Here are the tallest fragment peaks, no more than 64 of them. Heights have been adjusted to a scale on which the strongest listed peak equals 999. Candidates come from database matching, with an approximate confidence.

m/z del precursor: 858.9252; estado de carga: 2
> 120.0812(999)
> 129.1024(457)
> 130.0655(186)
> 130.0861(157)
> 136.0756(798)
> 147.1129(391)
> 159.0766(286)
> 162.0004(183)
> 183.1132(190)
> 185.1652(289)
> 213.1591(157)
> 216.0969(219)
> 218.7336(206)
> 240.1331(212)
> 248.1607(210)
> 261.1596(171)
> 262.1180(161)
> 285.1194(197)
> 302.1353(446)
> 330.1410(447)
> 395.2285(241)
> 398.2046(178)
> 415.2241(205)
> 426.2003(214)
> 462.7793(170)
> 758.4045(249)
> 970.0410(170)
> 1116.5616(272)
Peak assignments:
immonium F	120.08
y1-H2O	129.10
y1-NH3	130.09
immonium Y	136.08
y1	147.11
b2	159.08
b3	216.10
y2	248.16
internal-LF	261.16
b4	330.14
y3	395.23
b5-NH3	426.20
y6	758.40
y10	1116.56
Sequence: TGGNLGTDGSVSYLFTK
Assignment confidence: 0.99
Cleavages seen: 8 of 16
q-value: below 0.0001
Source protein: Probable transcriptional regulatory protein PMI1113 (PMI1113, B4ETP5)
Location: 120-136
Measured neutral mass: 1715.836 Da

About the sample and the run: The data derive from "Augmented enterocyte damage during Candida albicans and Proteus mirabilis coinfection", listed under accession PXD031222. The study's record names Candida albicans and Proteus mirabilis HI4320. Recorded for this sample: strain: HI4320; medium: KBM cell culture medium; treatment: none (unconditioned medium); time: 5 h. Protease: trypsin. Run on Q Exactive HF.